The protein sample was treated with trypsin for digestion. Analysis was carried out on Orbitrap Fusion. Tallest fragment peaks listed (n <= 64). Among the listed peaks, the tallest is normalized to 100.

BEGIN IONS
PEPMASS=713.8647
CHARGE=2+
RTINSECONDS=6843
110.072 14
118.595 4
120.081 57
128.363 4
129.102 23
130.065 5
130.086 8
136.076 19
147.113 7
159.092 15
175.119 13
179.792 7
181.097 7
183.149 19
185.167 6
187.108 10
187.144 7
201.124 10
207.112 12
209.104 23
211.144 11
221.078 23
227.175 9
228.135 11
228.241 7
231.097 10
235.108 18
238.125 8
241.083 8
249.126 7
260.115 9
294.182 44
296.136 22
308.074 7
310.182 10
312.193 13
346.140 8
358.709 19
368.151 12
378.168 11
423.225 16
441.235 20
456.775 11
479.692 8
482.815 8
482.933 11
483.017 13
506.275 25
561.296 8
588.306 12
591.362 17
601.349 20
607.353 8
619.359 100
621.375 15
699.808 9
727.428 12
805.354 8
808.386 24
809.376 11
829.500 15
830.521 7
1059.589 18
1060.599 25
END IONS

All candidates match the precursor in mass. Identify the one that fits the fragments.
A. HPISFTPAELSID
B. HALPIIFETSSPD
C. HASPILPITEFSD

C = HASPILPITEFSD.

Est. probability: 99%
Labelled peaks: 619.36 -> b6 | 120.08 -> immonium F | 294.18 -> internal PIT-H2O | 506.28 -> b5 | 808.39 -> y7 | 209.10 -> b2 | 221.08 -> y2 | 296.14 -> b3 | 601.35 -> b6-H2O | 441.24 -> internal PITE | 358.71 -> b7^2 | 183.15 -> internal PI-CO | 235.11 -> internal FS | 1059.59 -> b10 | 591.36 -> a6 | 829.50 -> b8 | 110.07 -> immonium H | 312.19 -> internal PIT | 207.11 -> internal FS-CO | 368.15 -> y3 | 588.31 -> internal PITEF | 211.14 -> internal PI | 456.78 -> b9-H2O^2 | 378.17 -> internal TEF | 310.18 -> b6^2 | 231.10 -> internal TE | 227.18 -> internal IL